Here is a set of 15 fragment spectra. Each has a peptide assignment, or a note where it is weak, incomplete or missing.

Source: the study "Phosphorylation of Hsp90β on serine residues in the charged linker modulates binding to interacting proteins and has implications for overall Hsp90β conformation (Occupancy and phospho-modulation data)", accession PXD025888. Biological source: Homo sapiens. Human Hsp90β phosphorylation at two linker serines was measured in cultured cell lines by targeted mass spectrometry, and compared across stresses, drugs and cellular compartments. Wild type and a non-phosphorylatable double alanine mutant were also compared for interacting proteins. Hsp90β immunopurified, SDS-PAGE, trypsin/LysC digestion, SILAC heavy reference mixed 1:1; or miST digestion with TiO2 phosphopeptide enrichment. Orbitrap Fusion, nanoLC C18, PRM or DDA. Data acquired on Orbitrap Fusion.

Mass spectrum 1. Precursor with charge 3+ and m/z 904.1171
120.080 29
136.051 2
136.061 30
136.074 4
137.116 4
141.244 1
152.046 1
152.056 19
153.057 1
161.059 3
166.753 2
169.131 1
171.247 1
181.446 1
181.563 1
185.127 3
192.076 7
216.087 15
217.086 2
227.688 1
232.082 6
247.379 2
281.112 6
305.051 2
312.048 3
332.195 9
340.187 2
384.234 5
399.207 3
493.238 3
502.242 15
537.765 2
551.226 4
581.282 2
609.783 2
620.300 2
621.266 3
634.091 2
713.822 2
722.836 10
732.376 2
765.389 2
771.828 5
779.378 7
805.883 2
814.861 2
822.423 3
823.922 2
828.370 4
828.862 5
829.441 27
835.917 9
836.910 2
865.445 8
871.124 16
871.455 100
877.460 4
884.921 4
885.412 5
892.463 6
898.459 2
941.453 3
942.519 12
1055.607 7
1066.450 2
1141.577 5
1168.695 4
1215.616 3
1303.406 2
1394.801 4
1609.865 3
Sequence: R[+10.0083]QES[+79.9663]R[+10.0083]TQDASGPELILPASIEFR[+10.0083] - 85%; or R[+10.0083]QESR[+10.0083]T[+79.9663]QDASGPELILPASIEFR[+10.0083] - 10%
Too few site-determining ions to place the modification firmly.
Precursor mass error: +1.1 ppm; Intensity explained: 62%; Protein's organism: Homo sapiens; Observed mass: 2709.329 Da
Peak annotations for the leading candidate: 185.13 (y1); 332.20 (y2); 732.38 (y6); 829.44 (y7); 942.52 (y8); 1055.61 (y9); 1168.70 (y10); 1394.80 (y12); 1609.87 (y15); 551.23 (b8²⁺); 771.83 (b13²⁺); 828.37 (b14²⁺); 884.92 (b15²⁺); 941.45 (b16²⁺); 493.24 (b4-H3PO4); 502.24 (b8-H3PO4²⁺); 537.77 (b9-H3PO4²⁺); 581.28 (b10-H3PO4²⁺); 621.27 (b10-H2O²⁺); 609.78 (b11-H3PO4²⁺); 722.84 (b13-H3PO4²⁺); 779.38 (b14-H3PO4²⁺); 835.92 (b15-H3PO4²⁺); 892.46 (b16-H3PO4²⁺); 871.46 (precursor-H3PO4³⁺); 898.46 (precursor-NH3³⁺); 340.19 (int PEL); 120.08 (imm F); 828.86 (b14²⁺+i); 885.41 (b15²⁺+i)

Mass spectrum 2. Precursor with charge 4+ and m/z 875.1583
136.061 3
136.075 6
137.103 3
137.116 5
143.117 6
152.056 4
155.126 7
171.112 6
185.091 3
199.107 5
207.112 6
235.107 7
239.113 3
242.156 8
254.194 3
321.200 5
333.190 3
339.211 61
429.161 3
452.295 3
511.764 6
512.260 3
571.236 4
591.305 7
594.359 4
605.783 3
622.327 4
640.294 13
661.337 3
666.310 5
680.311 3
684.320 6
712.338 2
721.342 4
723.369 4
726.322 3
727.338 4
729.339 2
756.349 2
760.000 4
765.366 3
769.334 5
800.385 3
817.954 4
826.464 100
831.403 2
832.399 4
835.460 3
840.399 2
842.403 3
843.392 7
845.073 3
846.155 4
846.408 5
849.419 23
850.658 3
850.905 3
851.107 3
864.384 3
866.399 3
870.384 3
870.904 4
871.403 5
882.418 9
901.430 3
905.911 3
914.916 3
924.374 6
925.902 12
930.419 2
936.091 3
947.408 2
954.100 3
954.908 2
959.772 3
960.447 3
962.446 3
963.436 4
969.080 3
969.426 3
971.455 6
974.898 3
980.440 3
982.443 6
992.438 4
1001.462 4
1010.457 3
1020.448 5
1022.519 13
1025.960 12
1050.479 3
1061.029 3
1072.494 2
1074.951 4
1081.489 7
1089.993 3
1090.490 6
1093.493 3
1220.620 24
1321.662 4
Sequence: GLLSNHTGS[+79.9663]PR[+10.0083]S[+79.9663]PSTTYLHTPTPSEDAAIPSK[+8.0142] - 90%
Precursor mass error: +0.3 ppm; Intensity explained: 46%; Protein's organism: Homo sapiens; Observed mass: 3496.604 Da
Peak annotations: 155.13 (y1); 242.16 (y2); 339.21 (y3); 452.30 (y4); 594.36 (y6); 1022.52 (y10); 511.76 (y10²⁺); 1220.62 (y12); 1321.66 (y13); 661.34 (y13²⁺); 1061.03 (y20²⁺); 171.11 (b2); 622.33 (b6); 723.37 (b7); 947.41 (b9); 605.78 (b11²⁺); 1020.45 (b18²⁺); 726.32 (b19³⁺); 760.00 (b20³⁺); 930.42 (b25³⁺); 992.44 (b27³⁺); 137.12 (y1-H2O); 321.20 (y3-H2O); 721.34 (y14-NH3²⁺); 849.42 (b9-H3PO4); 640.29 (b12-H3PO4²⁺); 914.92 (b17-H3PO4²⁺); 954.91 (b17-H2O²⁺); 971.46 (b18-H3PO4²⁺); 1090.49 (b20-H3PO4²⁺); 143.12 (a2); 850.66 (precursor-H3PO4⁴⁺); 870.90 (precursor-NH3⁴⁺); 185.09 (int PS); 199.11 (int TP); 239.11 (int HT); 429.16 (int PSED); 571.24 (int PSEDAA); 136.08 (imm Y); 512.26 (y10²⁺+i); 850.91 (precursor-H3PO4⁴⁺+i)

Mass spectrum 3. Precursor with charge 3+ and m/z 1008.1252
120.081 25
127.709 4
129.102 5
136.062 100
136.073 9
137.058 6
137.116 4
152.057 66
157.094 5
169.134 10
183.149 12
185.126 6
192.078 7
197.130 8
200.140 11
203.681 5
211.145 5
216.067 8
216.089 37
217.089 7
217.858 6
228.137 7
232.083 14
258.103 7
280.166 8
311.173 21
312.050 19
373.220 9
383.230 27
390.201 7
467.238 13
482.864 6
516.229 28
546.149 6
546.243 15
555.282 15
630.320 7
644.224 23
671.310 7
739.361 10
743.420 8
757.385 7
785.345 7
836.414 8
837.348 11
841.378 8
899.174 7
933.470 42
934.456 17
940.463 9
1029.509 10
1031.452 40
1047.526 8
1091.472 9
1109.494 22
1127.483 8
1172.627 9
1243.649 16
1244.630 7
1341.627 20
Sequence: no peptide assigned
Observed mass: 3021.354 Da

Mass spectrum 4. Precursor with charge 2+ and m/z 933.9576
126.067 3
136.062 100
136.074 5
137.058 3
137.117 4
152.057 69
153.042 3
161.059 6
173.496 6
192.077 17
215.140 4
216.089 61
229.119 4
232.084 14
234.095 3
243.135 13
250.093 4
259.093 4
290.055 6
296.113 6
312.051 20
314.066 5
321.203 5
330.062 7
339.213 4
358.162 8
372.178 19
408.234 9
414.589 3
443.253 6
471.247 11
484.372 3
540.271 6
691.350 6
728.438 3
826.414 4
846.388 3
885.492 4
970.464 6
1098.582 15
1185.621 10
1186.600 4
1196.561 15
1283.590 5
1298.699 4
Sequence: IEEVLSPEGSPSK[+8.0142]S[+79.9663]PSK[+8.0142] - 90%; or IEEVLSPEGSPSK[+8.0142]SPS[+79.9663]K[+8.0142] - 5%
Too few site-determining ions to place the modification firmly.
Precursor mass error: +0.6 ppm; Intensity explained: 27%; Protein's organism: Homo sapiens; Observed mass: 1865.901 Da
Peak annotations for the leading candidate: 339.21 (y3); 826.41 (y7); 970.46 (y9); 1196.56 (y11); 1283.59 (y12); 243.14 (b2); 372.18 (b3); 471.25 (b4); 137.12 (y1-H2O); 321.20 (y3-H2O); 408.23 (y4-H3PO4); 1098.58 (y11-H3PO4); 1185.62 (y12-H3PO4); 1298.70 (y13-H3PO4); 215.14 (a2); 443.25 (a4); 358.16 (int EEV)

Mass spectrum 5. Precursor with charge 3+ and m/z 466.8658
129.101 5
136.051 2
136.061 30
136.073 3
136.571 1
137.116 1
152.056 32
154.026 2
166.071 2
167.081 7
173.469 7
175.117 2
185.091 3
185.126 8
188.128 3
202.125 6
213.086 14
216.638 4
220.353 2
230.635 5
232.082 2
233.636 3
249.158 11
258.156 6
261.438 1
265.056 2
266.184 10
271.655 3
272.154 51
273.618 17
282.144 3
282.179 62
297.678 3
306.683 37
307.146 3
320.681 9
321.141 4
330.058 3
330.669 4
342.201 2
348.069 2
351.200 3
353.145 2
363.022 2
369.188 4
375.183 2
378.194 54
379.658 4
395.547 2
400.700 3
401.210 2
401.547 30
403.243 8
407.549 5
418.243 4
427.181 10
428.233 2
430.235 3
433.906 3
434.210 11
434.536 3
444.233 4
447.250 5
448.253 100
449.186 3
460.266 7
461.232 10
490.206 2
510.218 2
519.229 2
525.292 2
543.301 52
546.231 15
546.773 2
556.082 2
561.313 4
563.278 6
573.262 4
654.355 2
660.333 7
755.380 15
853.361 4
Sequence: VR[+10.0083]HGT[+79.9663]PDPS[+79.9663]PR[+10.0083] - 99%
Precursor mass error: -0.1 ppm; Intensity explained: 65%; Protein's organism: Homo sapiens; Observed mass: 1397.576 Da
Peak annotations: 185.13 (y1); 282.18 (y2); 546.23 (y4); 273.62 (y4²⁺); 379.66 (y6²⁺); 266.18 (b2); 403.24 (b3); 202.13 (b3²⁺); 460.27 (b4); 230.64 (b4²⁺); 321.14 (b5²⁺); 853.36 (b7); 427.18 (b7²⁺); 351.20 (y3-H3PO4); 448.25 (y4-H3PO4); 563.28 (y5-H3PO4); 282.14 (y5-H3PO4²⁺); 660.33 (y6-H3PO4); 330.67 (y6-H3PO4²⁺); 249.16 (b2-NH3); 543.30 (b5-H3PO4); 272.15 (b5-H3PO4²⁺); 320.68 (b6-H3PO4²⁺); 755.38 (b7-H3PO4); 378.19 (b7-H3PO4²⁺); 510.22 (b9-H3PO4²⁺); 434.21 (precursor-H3PO4³⁺); 185.09 (int PD-CO); 213.09 (int PD); 265.06 (int PS[+79.9663])

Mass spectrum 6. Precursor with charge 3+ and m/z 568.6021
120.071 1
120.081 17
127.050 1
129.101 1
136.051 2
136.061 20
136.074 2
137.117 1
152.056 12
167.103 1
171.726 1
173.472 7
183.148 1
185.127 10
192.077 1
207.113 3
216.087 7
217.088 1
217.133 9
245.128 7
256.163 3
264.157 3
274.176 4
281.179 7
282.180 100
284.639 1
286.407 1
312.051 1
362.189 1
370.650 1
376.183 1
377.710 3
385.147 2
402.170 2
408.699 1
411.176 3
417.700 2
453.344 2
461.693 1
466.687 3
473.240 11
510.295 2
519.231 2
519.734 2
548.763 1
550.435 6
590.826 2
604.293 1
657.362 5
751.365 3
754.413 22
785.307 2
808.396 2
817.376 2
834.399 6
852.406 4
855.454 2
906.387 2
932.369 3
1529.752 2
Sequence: HK[+8.0142]SSSS[+79.9663]FTPFIDPR[+10.0083] - 30%; or HK[+8.0142]S[+79.9663]SSSFTPFIDPR[+10.0083] - 25%; or HK[+8.0142]SSS[+79.9663]SFTPFIDPR[+10.0083] - 25%; or HK[+8.0142]SS[+79.9663]SSFTPFIDPR[+10.0083] - 20%
Too few site-determining ions to place the modification firmly.
Protein's organism: Homo sapiens; Observed mass: 1702.784 Da
Peak annotations for the leading candidate: 185.13 (y1); 282.18 (y2); 510.30 (y4); 657.36 (y5); 754.41 (y6); 377.71 (y6²⁺); 855.45 (y7); 274.18 (b2); 256.16 (b2-H2O); 604.29 (b6-H3PO4); 751.37 (b7-H3PO4); 376.18 (b7-H3PO4²⁺); 852.41 (b8-H3PO4); 932.37 (b8-H2O); 466.69 (b8-H2O²⁺); 548.76 (b10-H3PO4²⁺); 217.13 (int PF-CO); 245.13 (int PF); 473.24 (int PFID); 120.08 (imm F)

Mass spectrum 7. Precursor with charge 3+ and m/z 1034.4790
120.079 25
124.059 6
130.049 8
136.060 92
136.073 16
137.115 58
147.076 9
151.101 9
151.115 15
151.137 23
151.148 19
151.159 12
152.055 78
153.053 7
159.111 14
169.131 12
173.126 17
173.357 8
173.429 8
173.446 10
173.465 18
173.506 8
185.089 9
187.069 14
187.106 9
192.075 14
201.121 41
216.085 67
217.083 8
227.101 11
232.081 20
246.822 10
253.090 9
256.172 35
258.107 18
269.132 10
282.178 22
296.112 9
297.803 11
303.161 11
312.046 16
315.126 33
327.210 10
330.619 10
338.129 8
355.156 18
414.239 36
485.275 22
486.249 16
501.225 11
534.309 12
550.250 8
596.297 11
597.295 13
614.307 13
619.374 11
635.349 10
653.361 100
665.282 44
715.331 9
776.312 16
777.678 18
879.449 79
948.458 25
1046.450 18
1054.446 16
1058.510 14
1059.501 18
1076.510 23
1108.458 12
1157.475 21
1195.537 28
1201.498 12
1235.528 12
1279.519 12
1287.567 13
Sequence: unidentified
Observed mass: 3100.415 Da

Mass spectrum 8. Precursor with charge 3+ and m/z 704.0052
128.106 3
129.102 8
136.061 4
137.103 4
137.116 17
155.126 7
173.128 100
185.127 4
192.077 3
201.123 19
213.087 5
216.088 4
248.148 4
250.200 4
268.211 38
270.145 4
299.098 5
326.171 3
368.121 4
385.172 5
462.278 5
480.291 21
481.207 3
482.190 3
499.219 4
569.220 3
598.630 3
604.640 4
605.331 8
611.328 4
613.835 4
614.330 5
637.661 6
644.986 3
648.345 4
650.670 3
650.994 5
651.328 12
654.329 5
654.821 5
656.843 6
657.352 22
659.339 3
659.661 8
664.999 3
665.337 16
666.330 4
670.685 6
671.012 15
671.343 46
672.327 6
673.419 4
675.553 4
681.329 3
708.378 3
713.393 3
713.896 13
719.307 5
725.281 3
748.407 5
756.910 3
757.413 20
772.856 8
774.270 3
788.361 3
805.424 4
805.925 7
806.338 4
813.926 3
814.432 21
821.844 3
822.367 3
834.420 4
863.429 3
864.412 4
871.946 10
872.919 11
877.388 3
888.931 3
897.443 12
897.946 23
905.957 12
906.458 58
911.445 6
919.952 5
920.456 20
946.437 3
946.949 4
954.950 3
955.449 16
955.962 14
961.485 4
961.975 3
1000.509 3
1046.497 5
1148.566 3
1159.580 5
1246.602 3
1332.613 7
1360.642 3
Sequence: TVS[+79.9663]DNSLSNSR[+10.0083]GEGK[+8.0142]PDLK[+8.0142] - 98%
Precursor mass error: -0.6 ppm; Intensity explained: 60%; Protein's organism: Homo sapiens; Observed mass: 2108.994 Da
Peak annotations: 155.13 (y1); 268.21 (y2); 480.29 (y4); 673.42 (y6); 613.84 (y11²⁺); 657.35 (y12²⁺); 713.90 (y13²⁺); 757.41 (y14²⁺); 814.43 (y15²⁺); 871.95 (y16²⁺); 955.45 (y17²⁺); 201.12 (b2); 368.12 (b3); 137.12 (y1-H2O); 250.20 (y2-H2O); 462.28 (y4-H2O); 605.33 (y11-NH3²⁺); 648.35 (y12-H2O²⁺); 748.41 (y14-H2O²⁺); 805.42 (y15-H2O²⁺); 805.93 (y15-NH3²⁺); 863.43 (y16-NH3²⁺); 906.46 (y17-H3PO4²⁺); 946.44 (y17-H2O²⁺); 270.15 (b3-H3PO4); 385.17 (b4-H3PO4); 499.22 (b5-H3PO4); 872.92 (b17-H3PO4²⁺); 173.13 (a2); 671.34 (precursor-H3PO4³⁺); 213.09 (int PD); 326.17 (int PDL); 614.33 (y11²⁺+i); 946.95 (y17-H2O²⁺+i); 955.96 (y17²⁺+i)

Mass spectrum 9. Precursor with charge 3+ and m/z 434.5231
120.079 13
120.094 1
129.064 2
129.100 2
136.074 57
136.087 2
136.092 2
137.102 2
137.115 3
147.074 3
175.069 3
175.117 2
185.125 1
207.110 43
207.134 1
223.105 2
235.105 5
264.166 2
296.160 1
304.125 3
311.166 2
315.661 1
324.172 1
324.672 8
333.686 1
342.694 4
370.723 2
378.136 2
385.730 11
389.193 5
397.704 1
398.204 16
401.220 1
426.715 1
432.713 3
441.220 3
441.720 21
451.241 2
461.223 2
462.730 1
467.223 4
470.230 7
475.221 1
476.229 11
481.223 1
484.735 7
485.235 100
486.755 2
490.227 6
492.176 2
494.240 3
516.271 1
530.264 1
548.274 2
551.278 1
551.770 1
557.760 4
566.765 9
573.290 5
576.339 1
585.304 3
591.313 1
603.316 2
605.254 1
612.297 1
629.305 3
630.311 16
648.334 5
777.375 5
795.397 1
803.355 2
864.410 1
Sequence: AYSSFGGGR[+10.0083]GS[+79.9663]R[+10.0083] - 99%
Precursor mass error: +0.8 ppm; Intensity explained: 66%; Protein's organism: Homo sapiens; Observed mass: 1300.547 Da
Peak annotations: 185.13 (y1); 235.11 (b2); 311.17 (y3-H3PO4); 591.31 (y6-H3PO4); 296.16 (y6-H3PO4²⁺); 648.33 (y7-H3PO4); 324.67 (y7-H3PO4²⁺); 795.40 (y8-H3PO4); 398.20 (y8-H3PO4²⁺); 441.72 (y9-H3PO4²⁺); 485.24 (y10-H3PO4²⁺); 566.77 (y11-H3PO4²⁺); 304.13 (b3-H2O); 467.22 (b10-NH3²⁺); 207.11 (a2); 147.07 (int SS-CO); 175.07 (int SS); 120.08 (imm F); 136.07 (imm Y)

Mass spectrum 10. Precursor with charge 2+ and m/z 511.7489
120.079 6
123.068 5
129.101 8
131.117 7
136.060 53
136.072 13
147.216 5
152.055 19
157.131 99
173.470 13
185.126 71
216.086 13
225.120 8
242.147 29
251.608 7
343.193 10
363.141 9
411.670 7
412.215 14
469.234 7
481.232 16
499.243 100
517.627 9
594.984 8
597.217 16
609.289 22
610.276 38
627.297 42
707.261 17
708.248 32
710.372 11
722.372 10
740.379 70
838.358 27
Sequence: ALLQSS[+79.9663]ASR[+10.0083] - 85%; or ALLQSSAS[+79.9663]R[+10.0083] - 10%
Too few site-determining ions to place the modification firmly.
Precursor mass error: -0.0 ppm; Intensity explained: 65%; Protein's organism: Homo sapiens; Observed mass: 1021.483 Da
Peak annotations for the leading candidate: 343.19 (y3); 597.22 (y5); 363.14 (y6²⁺); 185.13 (b2); 838.36 (b8); 412.22 (y4-H3PO4); 499.24 (y5-H3PO4); 627.30 (y6-H3PO4); 707.26 (y6-H2O); 708.25 (y6-NH3); 740.38 (b8-H3PO4); 157.13 (a2); 242.15 (int LQ)

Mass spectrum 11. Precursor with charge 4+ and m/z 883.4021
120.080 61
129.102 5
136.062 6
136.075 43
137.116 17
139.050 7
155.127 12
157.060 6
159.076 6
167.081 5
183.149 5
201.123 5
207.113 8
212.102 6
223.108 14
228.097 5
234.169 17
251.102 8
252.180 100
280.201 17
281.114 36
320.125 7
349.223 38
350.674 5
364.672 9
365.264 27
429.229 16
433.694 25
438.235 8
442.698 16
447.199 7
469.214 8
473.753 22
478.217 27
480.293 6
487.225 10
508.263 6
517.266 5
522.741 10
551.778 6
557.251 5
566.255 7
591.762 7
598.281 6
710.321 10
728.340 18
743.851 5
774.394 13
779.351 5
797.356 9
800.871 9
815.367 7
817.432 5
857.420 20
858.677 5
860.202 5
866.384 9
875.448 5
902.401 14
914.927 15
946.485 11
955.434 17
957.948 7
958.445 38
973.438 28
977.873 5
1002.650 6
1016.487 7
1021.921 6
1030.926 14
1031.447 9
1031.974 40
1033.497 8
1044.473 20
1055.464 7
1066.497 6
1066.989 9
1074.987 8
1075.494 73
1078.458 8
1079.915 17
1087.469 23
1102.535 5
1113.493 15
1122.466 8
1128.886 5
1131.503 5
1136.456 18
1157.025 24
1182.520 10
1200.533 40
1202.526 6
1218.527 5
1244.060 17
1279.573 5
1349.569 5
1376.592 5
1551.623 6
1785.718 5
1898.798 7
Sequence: R[+10.0083]LS[+79.9663]PPSSSAASSYSFSDLNSTR[+10.0083]GDADMYDLPK[+8.0142] - 99%
Precursor mass error: +2.5 ppm; Intensity explained: 69%; Protein's organism: Homo sapiens; Observed mass: 3529.579 Da
Peak annotations: 155.13 (y1); 252.18 (y2); 365.26 (y3); 480.29 (y4); 774.39 (y6); 1075.49 (y9); 743.85 (y13²⁺); 800.87 (y14²⁺); 857.42 (y15²⁺); 914.93 (y16²⁺); 958.45 (y17²⁺); 1031.97 (y18²⁺); 1157.03 (y20²⁺); 1200.53 (y21²⁺); 1244.06 (y22²⁺); 1279.57 (y23²⁺); 280.20 (b2); 447.20 (b3); 728.34 (b6); 364.67 (b6²⁺); 815.37 (b7); 902.40 (b8); 973.44 (b9); 487.23 (b9²⁺); 1044.47 (b10); 522.74 (b10²⁺); 1131.50 (b11); 566.26 (b11²⁺); 1218.53 (b12); 137.12 (y1-H2O); 234.17 (y2-H2O); 1066.99 (y19-NH3²⁺); 349.22 (b3-H3PO4); 710.32 (b6-H2O); 797.36 (b7-H2O); 442.70 (b8-H2O²⁺); 955.43 (b9-H2O); 438.24 (b9-H3PO4²⁺); 478.22 (b9-H2O²⁺); 473.75 (b10-H3PO4²⁺); 1113.49 (b11-H2O); 517.27 (b11-H3PO4²⁺); 557.25 (b11-H2O²⁺); 1016.49 (a10); 159.08 (int SA); 223.11 (int SY-CO); 251.10 (int SY); 120.08 (imm F); 136.08 (imm Y)

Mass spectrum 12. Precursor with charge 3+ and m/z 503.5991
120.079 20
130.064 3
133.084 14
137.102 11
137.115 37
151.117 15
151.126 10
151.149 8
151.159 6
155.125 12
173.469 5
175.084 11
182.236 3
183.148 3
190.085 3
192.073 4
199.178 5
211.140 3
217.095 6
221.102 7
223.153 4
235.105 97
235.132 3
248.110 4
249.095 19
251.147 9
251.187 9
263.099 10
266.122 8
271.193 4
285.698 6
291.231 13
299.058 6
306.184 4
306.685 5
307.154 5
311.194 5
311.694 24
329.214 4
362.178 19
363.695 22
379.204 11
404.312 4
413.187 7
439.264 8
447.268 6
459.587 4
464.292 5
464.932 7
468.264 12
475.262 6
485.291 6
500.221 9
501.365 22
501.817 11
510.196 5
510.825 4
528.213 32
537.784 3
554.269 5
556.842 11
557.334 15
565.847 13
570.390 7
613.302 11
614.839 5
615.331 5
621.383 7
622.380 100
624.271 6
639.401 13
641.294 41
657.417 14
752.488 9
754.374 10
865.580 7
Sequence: DFQHLISS[+79.9663]PLK[+8.0142]K[+8.0142] - 95%
Precursor mass error: -1.1 ppm; Intensity explained: 44%; Protein's organism: Homo sapiens; Observed mass: 1507.775 Da
Peak annotations: 155.13 (y1); 291.23 (y2); 404.31 (y3); 501.37 (y4); 251.19 (y4²⁺); 263.10 (b2); 528.21 (b4); 641.29 (b5); 754.37 (b6); 137.12 (y1-H2O); 570.39 (y5-H3PO4); 285.70 (y5-H3PO4²⁺); 657.42 (y6-H3PO4); 329.21 (y6-H3PO4²⁺); 510.83 (y9-H3PO4²⁺); 614.84 (y10-H2O²⁺); 615.33 (y10-NH3²⁺); 510.20 (b4-H2O); 624.27 (b5-NH3); 235.11 (a2); 500.22 (a4); 613.30 (a5); 379.20 (int QHL); 413.19 (int FQH); 120.08 (imm F)

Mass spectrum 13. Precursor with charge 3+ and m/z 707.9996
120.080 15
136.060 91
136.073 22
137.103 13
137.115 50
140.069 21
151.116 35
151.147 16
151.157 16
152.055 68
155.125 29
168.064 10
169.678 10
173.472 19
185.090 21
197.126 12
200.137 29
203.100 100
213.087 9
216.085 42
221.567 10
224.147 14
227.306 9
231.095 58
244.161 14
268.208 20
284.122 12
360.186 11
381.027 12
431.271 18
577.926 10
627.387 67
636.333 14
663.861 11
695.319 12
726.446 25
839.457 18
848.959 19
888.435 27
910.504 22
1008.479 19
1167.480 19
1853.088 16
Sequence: TEEDSK[+8.0142]S[+79.9663]IK[+8.0142]S[+79.9663]DVPVYLK[+8.0142] - 75%; or TEEDS[+79.9663]K[+8.0142]SIK[+8.0142]S[+79.9663]DVPVYLK[+8.0142] - 25%
Too few site-determining ions to place the modification firmly.
Protein's organism: Homo sapiens; Observed mass: 2120.977 Da
Peak annotations for the leading candidate: 155.13 (y1); 268.21 (y2); 431.27 (y3); 627.39 (y5); 726.45 (y6); 1008.48 (y8); 231.10 (b2); 137.12 (y1-H2O); 910.50 (y8-H3PO4); 213.09 (b2-H2O); 203.10 (a2); 360.19 (int PVY); 136.07 (imm Y)

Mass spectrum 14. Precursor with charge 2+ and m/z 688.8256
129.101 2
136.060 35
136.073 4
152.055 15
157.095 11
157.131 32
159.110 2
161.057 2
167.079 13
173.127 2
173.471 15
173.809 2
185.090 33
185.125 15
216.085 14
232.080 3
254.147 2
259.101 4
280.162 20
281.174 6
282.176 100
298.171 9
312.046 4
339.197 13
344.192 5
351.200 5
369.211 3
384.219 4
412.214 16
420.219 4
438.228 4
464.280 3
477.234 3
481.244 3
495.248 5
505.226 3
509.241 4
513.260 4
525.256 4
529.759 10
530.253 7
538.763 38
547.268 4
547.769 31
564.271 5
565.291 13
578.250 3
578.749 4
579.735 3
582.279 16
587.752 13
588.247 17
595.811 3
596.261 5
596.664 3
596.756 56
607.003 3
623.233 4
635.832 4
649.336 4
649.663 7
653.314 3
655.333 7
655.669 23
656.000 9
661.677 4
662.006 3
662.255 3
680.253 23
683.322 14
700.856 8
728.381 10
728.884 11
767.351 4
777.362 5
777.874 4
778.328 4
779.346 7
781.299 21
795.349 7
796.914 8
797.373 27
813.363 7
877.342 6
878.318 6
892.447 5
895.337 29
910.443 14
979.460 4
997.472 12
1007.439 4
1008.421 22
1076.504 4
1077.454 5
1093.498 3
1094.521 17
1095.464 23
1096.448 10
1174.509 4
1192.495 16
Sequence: ALPSLNTGSSS[+79.9663]PR[+10.0083] - 98%
Precursor mass error: -0.4 ppm; Intensity explained: 54%; Protein's organism: Homo sapiens; Observed mass: 1375.637 Da
Peak annotations: 623.23 (y5); 680.25 (y6); 781.30 (y7); 895.34 (y8); 1008.42 (y9); 596.76 (y11²⁺); 185.13 (b2); 282.18 (b3); 369.21 (b4); 1192.50 (b12); 438.23 (y4-H3PO4); 525.26 (y5-H3PO4); 582.28 (y6-H3PO4); 683.32 (y7-H3PO4); 878.32 (y8-NH3); 547.77 (y11-H3PO4²⁺); 587.75 (y11-H2O²⁺); 588.25 (y11-NH3²⁺); 351.20 (b4-H2O); 464.28 (b5-H2O); 910.44 (b10-H2O); 997.47 (b11-H3PO4); 1094.52 (b12-H3PO4); 157.13 (a2); 157.10 (int PS-CO); 167.08 (int PS-H2O); 185.09 (int PS); 280.16 (int LPS-H2O); 298.17 (int LPS); 412.21 (int PSLN); 513.26 (int PSLNT)

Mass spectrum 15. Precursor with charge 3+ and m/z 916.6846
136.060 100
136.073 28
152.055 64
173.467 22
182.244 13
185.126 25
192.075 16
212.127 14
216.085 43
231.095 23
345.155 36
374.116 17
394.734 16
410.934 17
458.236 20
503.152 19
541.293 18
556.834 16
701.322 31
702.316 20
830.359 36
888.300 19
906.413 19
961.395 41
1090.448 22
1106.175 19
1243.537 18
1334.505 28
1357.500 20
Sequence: unknown
Observed mass: 2747.032 Da